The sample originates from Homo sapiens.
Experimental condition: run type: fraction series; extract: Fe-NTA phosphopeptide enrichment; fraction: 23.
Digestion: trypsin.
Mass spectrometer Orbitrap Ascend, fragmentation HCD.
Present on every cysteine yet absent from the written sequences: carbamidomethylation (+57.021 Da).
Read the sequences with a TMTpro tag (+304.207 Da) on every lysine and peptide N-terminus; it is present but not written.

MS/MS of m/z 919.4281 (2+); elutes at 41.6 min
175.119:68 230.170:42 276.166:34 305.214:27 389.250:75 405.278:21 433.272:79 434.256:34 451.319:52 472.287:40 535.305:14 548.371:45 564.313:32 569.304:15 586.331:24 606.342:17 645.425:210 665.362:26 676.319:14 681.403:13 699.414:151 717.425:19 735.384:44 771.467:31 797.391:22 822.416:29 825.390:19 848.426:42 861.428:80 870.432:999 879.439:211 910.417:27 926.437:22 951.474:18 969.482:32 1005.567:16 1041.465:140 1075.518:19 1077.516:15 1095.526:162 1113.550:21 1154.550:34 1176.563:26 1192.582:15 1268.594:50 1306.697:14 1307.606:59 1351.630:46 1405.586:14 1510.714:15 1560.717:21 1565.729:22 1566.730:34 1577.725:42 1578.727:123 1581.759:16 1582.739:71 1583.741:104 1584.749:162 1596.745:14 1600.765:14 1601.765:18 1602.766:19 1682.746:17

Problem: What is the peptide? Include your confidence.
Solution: QMTCTDINT(+79.97)LTR (99%)

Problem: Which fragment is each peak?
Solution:
175.12  y1
276.17  y2
389.25  y3
797.39  y6
1405.59  y11
433.27  b1
564.31  b2
665.36  b3
825.39  b4
926.44  b5
1041.47  b6
1154.55  b7
1268.59  b8
472.29  y4-H3PO4
586.33  y5-H3PO4
699.41  y6-H3PO4
1075.52  y9-H3PO4
1176.56  y10-H3PO4
1307.61  y11-H3PO4
1351.63  b9-H3PO4
405.28  a1
870.43  precursor-H3PO4++
910.42  precursor-H2O++
305.21  intact tag

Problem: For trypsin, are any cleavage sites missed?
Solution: Count: 0.

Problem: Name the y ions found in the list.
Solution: y1, y2, y3, y6 and y11.

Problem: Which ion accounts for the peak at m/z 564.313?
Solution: Peak at m/z 564.313, assigned b2: the first 2 residues (QM), charge 1+.

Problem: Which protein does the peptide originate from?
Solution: Outer dense fiber protein 2 (ODF2, Q5BJF6), residues 240 to 251.